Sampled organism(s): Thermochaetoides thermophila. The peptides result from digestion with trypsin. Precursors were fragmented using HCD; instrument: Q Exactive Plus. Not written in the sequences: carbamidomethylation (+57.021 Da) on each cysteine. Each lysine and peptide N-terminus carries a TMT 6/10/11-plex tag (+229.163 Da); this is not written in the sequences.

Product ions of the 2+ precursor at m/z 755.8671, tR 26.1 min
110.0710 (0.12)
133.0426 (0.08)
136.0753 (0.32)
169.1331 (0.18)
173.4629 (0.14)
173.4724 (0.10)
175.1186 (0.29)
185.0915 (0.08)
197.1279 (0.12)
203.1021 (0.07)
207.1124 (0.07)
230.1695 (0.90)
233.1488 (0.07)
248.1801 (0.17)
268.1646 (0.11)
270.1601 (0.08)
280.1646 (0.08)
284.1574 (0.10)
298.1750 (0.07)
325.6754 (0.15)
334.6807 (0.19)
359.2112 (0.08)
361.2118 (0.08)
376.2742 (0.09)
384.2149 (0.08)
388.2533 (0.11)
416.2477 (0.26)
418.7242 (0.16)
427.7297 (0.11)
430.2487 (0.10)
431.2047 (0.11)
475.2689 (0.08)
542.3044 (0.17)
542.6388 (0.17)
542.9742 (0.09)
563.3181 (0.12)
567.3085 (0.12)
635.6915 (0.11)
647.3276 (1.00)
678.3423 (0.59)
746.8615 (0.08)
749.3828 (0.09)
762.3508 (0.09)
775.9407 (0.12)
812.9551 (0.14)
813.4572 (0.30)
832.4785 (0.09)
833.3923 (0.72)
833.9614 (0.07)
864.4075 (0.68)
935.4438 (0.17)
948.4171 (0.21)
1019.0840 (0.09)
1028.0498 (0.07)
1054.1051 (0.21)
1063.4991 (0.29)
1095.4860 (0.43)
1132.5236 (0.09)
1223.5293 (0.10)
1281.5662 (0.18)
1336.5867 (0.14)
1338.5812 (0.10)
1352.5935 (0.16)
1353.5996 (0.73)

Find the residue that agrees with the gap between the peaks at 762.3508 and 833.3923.
The gap comes to 71.0415. The residue that fits is alanine (A), residue mass 71.0371.

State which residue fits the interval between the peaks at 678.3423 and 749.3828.
Between the peaks lies a gap of 71.0405, matching alanine (A), for which the residue mass is 71.0371.

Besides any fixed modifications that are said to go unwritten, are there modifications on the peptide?
The answer is no.

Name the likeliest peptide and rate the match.
  WFDADAQCLR - 0.99

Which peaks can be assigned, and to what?
m/z 175.1186: y1
m/z 647.3276: y5
m/z 762.3508: y6
m/z 833.3923: y7
m/z 948.4171: y8
m/z 1095.4860: y9
m/z 416.2477: b1
m/z 563.3181: b2
m/z 678.3423: b3
m/z 749.3828: b4
m/z 864.4075: b5
m/z 935.4438: b6
m/z 1063.4991: b7
m/z 1223.5293: b8
m/z 431.2047: y3-NH3
m/z 388.2533: a1
m/z 746.8615: p-H2O^2
m/z 133.0426: imm. C(cam)
m/z 230.1695: cleaved tag